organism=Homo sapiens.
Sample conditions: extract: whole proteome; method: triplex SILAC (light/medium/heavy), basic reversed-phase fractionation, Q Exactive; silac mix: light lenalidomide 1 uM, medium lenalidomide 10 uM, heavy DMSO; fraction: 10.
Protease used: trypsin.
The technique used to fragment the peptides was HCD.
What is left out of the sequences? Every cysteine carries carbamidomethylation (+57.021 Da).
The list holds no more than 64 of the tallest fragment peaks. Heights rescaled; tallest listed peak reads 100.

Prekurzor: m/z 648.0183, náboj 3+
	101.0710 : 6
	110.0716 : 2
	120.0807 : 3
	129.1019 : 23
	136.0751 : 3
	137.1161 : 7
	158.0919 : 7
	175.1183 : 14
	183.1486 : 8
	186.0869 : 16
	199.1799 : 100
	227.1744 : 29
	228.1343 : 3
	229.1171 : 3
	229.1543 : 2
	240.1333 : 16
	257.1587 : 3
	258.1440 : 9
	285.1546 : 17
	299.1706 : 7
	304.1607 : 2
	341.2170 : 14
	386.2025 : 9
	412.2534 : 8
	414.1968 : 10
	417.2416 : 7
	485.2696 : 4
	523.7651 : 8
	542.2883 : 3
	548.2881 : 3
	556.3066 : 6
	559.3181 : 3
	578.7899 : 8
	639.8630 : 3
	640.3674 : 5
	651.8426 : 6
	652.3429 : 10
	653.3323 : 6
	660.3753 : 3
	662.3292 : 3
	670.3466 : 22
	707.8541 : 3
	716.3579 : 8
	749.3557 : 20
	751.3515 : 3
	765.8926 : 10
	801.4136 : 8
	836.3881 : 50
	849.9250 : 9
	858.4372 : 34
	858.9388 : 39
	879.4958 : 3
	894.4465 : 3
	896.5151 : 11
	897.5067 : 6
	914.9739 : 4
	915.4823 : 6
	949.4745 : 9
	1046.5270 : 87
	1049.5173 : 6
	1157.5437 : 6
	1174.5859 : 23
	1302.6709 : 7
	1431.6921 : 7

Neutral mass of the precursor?
Evaluating 3 × (m/z − 1.00728) gives 1941.033 Da.

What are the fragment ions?
ion	m/z
y1 +R	175.12
y2 +E	304.16
y3 +I	417.24
y4 +M	548.29
y5 +N	662.33
y6 +S	749.36
y7 +S	836.39
y8 +L	949.47
y9 +P	1046.53
y9 2+	523.77
y10 +Q	1174.59
y11 +K	1302.67
y11 2+	651.84
y12 2+ +E	716.36
y13 2+ +V	765.89
y14 2+ +A	801.41
y15 2+ +N	858.44
y16 2+ +I	914.97
b2 +II	227.17
b3 +N	341.22
b4 +A	412.25
b6 +VE	640.37
b8 +KQ	896.52
y1-NH3	158.09
y10-NH3	1157.54
y10-H2O 2+	578.79
y12-NH3 2+	707.85
y15-NH3 2+	849.93
b8-NH3	879.50
a2	199.18
internal NA	186.09
internal IN	228.13
internal VE	229.12
internal EK-H2O	240.13
internal KQ	257.16
internal EK	258.14
internal NAV	285.15
internal INA	299.17
internal EKQ	386.20
internal NAVE	414.20
internal VEKQ	485.27
immonium Q	101.07
y15 2+ iso1	858.94
y16 2+ iso1	915.48

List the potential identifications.
1. IINAVEKQPLSSNMIER [0.99]

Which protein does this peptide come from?
DNA polymerase epsilon subunit 2 (POLE2, P56282), residues 48 to 64.

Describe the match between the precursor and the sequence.
The computed m/z is 648.0191; the error is therefore -1.2 ppm.

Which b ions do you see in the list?
b2, b3, b4, b6 and b8.

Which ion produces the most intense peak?
Peak at m/z 199.1799, assigned a2: the first 2 residues (II), charge 1+, minus CO.